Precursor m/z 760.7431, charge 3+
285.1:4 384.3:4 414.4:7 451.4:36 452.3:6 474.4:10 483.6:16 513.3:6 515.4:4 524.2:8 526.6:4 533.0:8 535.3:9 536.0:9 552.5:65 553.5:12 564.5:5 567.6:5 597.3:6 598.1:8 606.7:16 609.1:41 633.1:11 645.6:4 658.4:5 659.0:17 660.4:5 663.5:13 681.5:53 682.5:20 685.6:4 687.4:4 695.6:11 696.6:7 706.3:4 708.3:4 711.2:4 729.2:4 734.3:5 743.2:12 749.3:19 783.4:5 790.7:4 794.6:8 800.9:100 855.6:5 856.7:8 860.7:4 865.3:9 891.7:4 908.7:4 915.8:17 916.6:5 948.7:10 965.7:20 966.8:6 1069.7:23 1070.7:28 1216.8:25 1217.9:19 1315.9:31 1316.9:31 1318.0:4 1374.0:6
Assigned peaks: 451.4 (y1), 552.5 (y2), 681.5 (y3), 794.6 (y4), 908.7 (y5), 965.7 (y6), 483.6 (y6 2+), 533.0 (y7 2+), 606.7 (y8 2+), 384.3 (b5), 513.3 (b6), 855.6 (b9), 1069.7 (b11), 535.3 (b11 2+), 1216.8 (b12), 609.1 (b12 2+), 1315.9 (b13), 800.9 (b16 2+), 865.3 (b17 2+), 915.8 (b18 2+), 891.7 (y5-NH3), 948.7 (y6-NH3), 452.3 (y1 13C), 553.5 (y2 13C), 682.5 (y3 13C), 966.8 (y6 13C), 1217.9 (b12 13C), 1316.9 (b13 13C)
Best match: [+42.0106]-GAAAAEADRTLFVGNLETK[+304.2071] [confident, 99%]
Mods: acetylation on the N-terminus and a TMTpro tag on K19 | Molecular formula: C93[13C]7H163N25[15N]2O33 | Bonds covered: 11 of 18 | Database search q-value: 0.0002 | Protein match: RNA-binding protein 7 (RBM7, Q9Y580) | Taxon: Homo sapiens | Precursor neutral mass: 2279.207 Da | Residues whose order the peaks leave open: G1-A5, A7-R9, T10-L11

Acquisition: Sample: Homo sapiens. The sample: strain: HEK293T; material: cell lysate, soluble fraction after heating; treatment: thermal gradient 42-62 °C (PISA). Proteolytic enzyme: trypsin. Instrument used: Orbitrap Eclipse. Fragmentation used: CID. MS2 resolution: low (0.5 m/z tolerance).